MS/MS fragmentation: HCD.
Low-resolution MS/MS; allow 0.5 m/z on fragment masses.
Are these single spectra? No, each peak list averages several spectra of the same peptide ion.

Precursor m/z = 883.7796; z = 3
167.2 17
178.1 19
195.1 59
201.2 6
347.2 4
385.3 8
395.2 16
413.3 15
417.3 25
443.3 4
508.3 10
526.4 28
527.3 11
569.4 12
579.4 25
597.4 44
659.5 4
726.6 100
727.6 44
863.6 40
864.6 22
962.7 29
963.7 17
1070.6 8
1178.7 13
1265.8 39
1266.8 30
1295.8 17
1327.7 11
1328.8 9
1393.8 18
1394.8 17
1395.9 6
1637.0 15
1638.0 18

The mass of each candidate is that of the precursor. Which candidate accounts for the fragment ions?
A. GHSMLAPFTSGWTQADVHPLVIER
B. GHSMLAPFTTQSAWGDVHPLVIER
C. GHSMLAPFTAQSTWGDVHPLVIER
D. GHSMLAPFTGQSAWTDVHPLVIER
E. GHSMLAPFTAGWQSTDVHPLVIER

Final answer: E, GHSMLAPFTAGWQSTDVHPLVIER.

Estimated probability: 0.99
Marked peaks: a2 167.2, b2 195.1, a4 385.3, b4-H2O 395.2, b4 413.3, y3 417.3, b5-H2O 508.3, b5 526.4, b5 isotope 527.3, a6 569.4, b6-H2O 579.4, b6 597.4, y6 726.6, y6 isotope 727.6, y7 863.6, y7 isotope 864.6, y8 962.7, y8 isotope 963.7, b11 1070.6, y10 1178.7, y11 1265.8, y11 isotope 1266.8, y12 1393.8, y12 isotope 1394.8, y14 1637.0, y14 isotope 1638.0